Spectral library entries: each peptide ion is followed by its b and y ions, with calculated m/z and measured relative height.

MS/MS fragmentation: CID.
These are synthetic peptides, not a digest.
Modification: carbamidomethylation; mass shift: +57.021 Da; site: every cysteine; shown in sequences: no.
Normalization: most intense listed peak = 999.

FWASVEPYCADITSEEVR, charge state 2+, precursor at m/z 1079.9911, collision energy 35
334.1550 19 b2
403.2299 14 y3
405.1921 25 b3
492.2242 13 b4
510.2538 4 y9^2+
532.2725 20 y4
590.2692 3 y10^2+
591.2925 24 b5
619.3046 44 y5
671.8008 2 y11^2+
720.3272 249 y12^2+
720.3351 249 b6
720.3522 249 y6
784.8485 24 y13^2+
817.3879 5 b7
833.4363 56 y7
834.3827 17 y14^2+
877.8987 31 y15^2+
913.4173 75 y16^2+
948.4633 73 y8
980.4512 24 b8
1006.4569 17 y17^2+
1019.5004 66 y9
1140.4819 14 b9
1179.5310 72 y10
1211.5190 13 b10
1326.5459 23 b11
1342.5944 30 y11
1439.6300 999 b12
1439.6471 999 y12
1540.6777 12 b13
1568.6897 383 y13
1627.7097 3 b14
1667.7582 44 y14
1754.7902 51 y15
1756.7523 14 b15
1825.8273 16 y16
1885.7949 9 b16
1984.8633 12 b17

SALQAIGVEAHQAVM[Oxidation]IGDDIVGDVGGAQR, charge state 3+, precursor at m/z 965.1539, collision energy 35
272.1605 1 b3
294.1666 1 y6^2+
303.1775 21 y2
374.2146 39 y3
380.1908 3 y8^2+
400.2191 11 b4
431.2361 201 y4
471.2562 45 b5
486.2671 10 y10^2+
488.2576 374 y5
539.2880 10 b11^2+
543.7805 8 y11^2+
584.3402 24 b6
587.3260 202 y6
601.2940 16 y12^2+
603.3173 10 b12^2+
629.8047 6 y13^2+
641.3617 29 b7
686.3468 22 y14^2+
688.3701 28 b14^2+
702.3529 249 y7
740.4301 46 b8
759.3744 942 y8
761.8878 269 b15^2+
809.3987 41 y16^2+
818.4298 192 b16^2+
846.9406 113 b17^2+
858.4428 619 y9
869.4727 58 b9
904.4540 76 b18^2+
940.5098 51 b10
971.5269 17 y10
977.4760 7 y19^2+
1018.5095 605 b20^2+
1068.0437 999 b21^2+
1077.5159 36 y21^2+
1077.5687 36 b11
1086.5538 78 y11
1096.5544 373 b22^2+
1154.0679 245 b23^2+
1155.5608 140 y23^2+
1201.5808 100 y12
1203.6022 934 b24^2+
1205.6273 37 b12
1212.1028 28 y24^2+
1232.1128 749 b25^2+
1247.6213 58 y25^2+
1258.6022 176 y13
1260.6235 192 b26^2+
1276.6644 72 b13
1296.1421 192 b27^2+
1311.6506 26 y26^2+
1360.1714 193 b28^2+
1371.6863 20 y14
1375.7328 180 b14
1403.7113 5 y28^2+
1518.7217 13 y15
1522.7682 64 b15
1617.7900 3 y16
1635.8523 67 b16
1688.8273 1 y17
1692.8738 7 b17
1807.9008 2 b18

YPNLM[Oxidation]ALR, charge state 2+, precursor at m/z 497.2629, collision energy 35
175.1190 40 y1
253.6414 3 y4^2+
261.1234 89 b2
288.2030 34 y2
310.1834 10 y5^2+
359.2401 80 y3
367.2049 62 y6^2+
375.1663 42 b3
415.7313 999 y7^2+
488.2504 154 b4
506.2755 151 y4
619.3596 115 y5
635.2858 26 b5
706.3229 13 b6
733.4025 359 y6
819.4069 43 b7
830.4553 82 y7

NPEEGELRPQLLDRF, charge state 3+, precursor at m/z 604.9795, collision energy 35
212.1030 30 b2
219.1108 1 y3^2+
275.6528 4 y4^2+
322.1874 48 y2
332.1949 4 y5^2+
341.1456 46 b3
396.2242 4 y6^2+
437.2143 23 y3
444.7505 73 y7^2+
463.2223 95 b8^2+
470.1881 73 b4
511.7487 13 b9^2+
522.8011 294 y8^2+
527.2096 14 b5
550.2984 74 y4
575.7780 17 b10^2+
579.3431 348 y9^2+
632.3200 7 b11^2+
643.8644 71 y10^2+
656.2522 40 b6
663.3824 76 y5
672.3751 452 y11^2+
688.8621 4 b12^2+
736.8964 999 y12^2+
746.3755 20 b13^2+
769.3363 16 b7
791.4410 6 y6
801.4177 396 y13^2+
824.4261 48 b14^2+
849.9441 37 y14^2+
888.4938 111 y7
925.4374 14 b8
1022.4902 7 b9
1044.5948 8 y8
1150.5487 1 b10
1157.6790 1 y9
1263.6328 2 b11

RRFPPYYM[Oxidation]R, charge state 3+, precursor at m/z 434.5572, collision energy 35
157.1084 286 b2^2+
175.1190 453 y1
230.6426 485 b3^2+
243.1125 54 y3^2+
279.1690 96 b4^2+
313.2095 285 b2
322.1544 118 y2
373.1705 221 y5^2+
409.2270 425 b6^2+
421.6969 999 y6^2+
460.2779 188 b3
485.2177 426 y3
490.7587 618 b7^2+
495.2311 133 y7^2+
557.3307 139 b4
564.2764 736 b8^2+
573.2817 734 y8^2+
648.2810 226 y4
654.3834 3 b5
745.3338 226 y5
817.4468 22 b6
842.3865 188 y6
989.4550 14 y7

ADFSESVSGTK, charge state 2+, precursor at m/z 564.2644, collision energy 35
187.0713 65 b2
246.1448 1 y5^2+
248.1605 17 y2
305.1819 164 y3
334.1397 138 b3
354.1821 6 y7^2+
392.2140 380 y4
397.6982 1 y8^2+
421.1718 142 b4
471.2324 999 y9^2+
491.2824 159 y5
528.7458 69 y10^2+
550.2144 234 b5
578.3144 624 y6
637.2464 58 b6
707.3570 567 y7
736.3148 116 b7
794.3890 698 y8
823.3469 86 b8
880.3683 26 b9
941.4575 451 y9
981.4160 80 b10
1056.4844 19 y10

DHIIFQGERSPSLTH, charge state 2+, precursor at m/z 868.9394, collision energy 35
253.0931 76 b2
257.1244 38 y2
366.1772 327 b3
370.2085 21 y3
399.2169 11 y7^2+
406.2085 1 b7^2+
457.2405 22 y4
479.2613 139 b4
492.2489 2 y9^2+
548.7803 4 b9^2+
554.2933 132 y5
556.2782 4 y10^2+
592.2964 13 b10^2+
626.3297 107 b5
629.8124 12 y11^2+
641.3253 118 y6
684.3387 64 b12^2+
686.3544 44 y12^2+
740.8808 95 b13^2+
742.8964 198 y13^2+
754.3882 126 b6
791.4046 332 b14^2+
797.4265 175 y7
811.4097 999 b7
811.4259 999 y14^2+
926.4690 50 y8
940.4523 111 b8
983.4905 326 y9
1096.5535 178 b9
1111.5491 189 y10
1183.5854 220 b10
1258.6174 453 y11
1280.6382 15 b11
1367.6703 43 b12
1371.7015 328 y12
1480.7543 276 b13
1484.7856 64 y13
1581.8020 319 b14

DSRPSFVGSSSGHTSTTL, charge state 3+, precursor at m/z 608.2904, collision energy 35
180.0873 1 b3^2+
203.0663 5 b2
233.1496 52 y2
272.1297 6 b5^2+
330.1716 4 y6^2+
334.1973 20 y3
359.1674 7 b3
395.1981 41 b7^2+
402.1983 12 y8^2+
421.2293 5 y4
423.7089 40 b8^2+
445.7143 18 y9^2+
456.2201 1 b4
467.2249 54 b9^2+
489.2303 26 y10^2+
510.7409 94 b10^2+
517.7411 57 y11^2+
522.2770 19 y5
543.2521 5 b5
554.2569 140 b11^2+
567.2753 20 y12^2+
582.7676 10 b12^2+
651.2971 21 b13^2+
659.3359 6 y6
684.3255 3 y14^2+
690.3206 22 b6
701.8209 31 b14^2+
716.3574 111 y7
732.8519 9 y15^2+
745.3369 123 b15^2+
789.3890 51 b7
795.8608 397 b16^2+
803.3893 85 y8
846.3846 999 b17^2+
846.4105 999 b8
854.4185 8 y17^2+
890.4214 26 y9
933.4424 10 b9
977.4534 9 y10
1020.4745 5 b10
1034.4749 16 y11
1133.5433 1 y12
1367.6438 1 y14

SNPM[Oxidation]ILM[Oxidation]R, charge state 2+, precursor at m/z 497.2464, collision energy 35
175.1190 9 y1
202.0822 45 b2
299.1350 1 b3
322.1544 17 y2
348.1826 1 y5^2+
396.7090 999 y6^2+
435.2384 30 y3
446.1704 5 b4
453.7304 7 y7^2+
548.3225 12 y4
559.2545 12 b5
672.3385 12 b6
695.3579 6 y5
792.4106 172 y6
819.3739 10 b7
906.4536 1 y7

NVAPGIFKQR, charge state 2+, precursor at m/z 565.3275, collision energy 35
175.1190 12 y1
214.1186 198 b2
285.1557 196 b3
303.1775 28 y2
346.2161 7 y5^2+
374.7269 39 y6^2+
382.2085 5 b4
414.2423 14 b8^2+
423.2532 803 y7^2+
431.2725 57 y3
439.2299 4 b5
458.7718 999 y8^2+
478.2716 4 b9^2+
508.3060 56 y9^2+
552.3140 23 b6
578.3409 109 y4
691.4250 24 y5
699.3824 8 b7
748.4464 65 y6
827.4774 8 b8
845.4992 944 y7
916.5363 241 y8
955.5359 12 b9
1015.6047 1 y9

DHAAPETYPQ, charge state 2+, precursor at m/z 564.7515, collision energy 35
244.1292 562 y2
253.0931 4 b2
311.1350 1 b6^2+
324.1302 6 b3
395.1674 66 b4
407.1925 64 y3
443.1905 4 b8^2+
491.7169 42 b9^2+
508.2402 17 y4
621.2627 20 b6
637.2828 3 y5
722.3104 63 b7
734.3356 67 y6
805.3727 4 y7
876.4098 2 y8
885.3737 999 b8
982.4265 7 b9
1013.4687 1 y9

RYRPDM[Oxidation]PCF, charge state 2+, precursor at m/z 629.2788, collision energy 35
287.1664 8 b4^2+
320.1717 17 b2
326.1169 159 y2
344.6799 296 b5^2+
418.1976 140 b6^2+
423.1697 253 y3
466.7240 21 b7^2+
476.2728 110 b3
546.7393 41 b8^2+
570.2051 860 y4
573.3256 185 b4
685.2320 22 y5
688.3525 999 b5
782.2848 52 y6
835.3879 132 b6
938.3859 10 y7
1092.4713 6 b8
1101.4492 13 y8

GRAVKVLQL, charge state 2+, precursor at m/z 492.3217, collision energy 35
192.6213 1 b4^2+
214.1299 32 b2
256.6688 8 b5^2+
260.1605 73 y2
285.1670 16 b3
300.7076 1 y5^2+
306.2030 18 b6^2+
373.2445 52 y3
384.2354 161 b4
426.7743 999 b8^2+
463.8109 8 y8^2+
472.3130 9 y4
512.3303 157 b5
600.4079 30 y5
611.3987 211 b6
699.4763 11 y6
724.4828 517 b7
770.5134 34 y7
852.5414 121 b8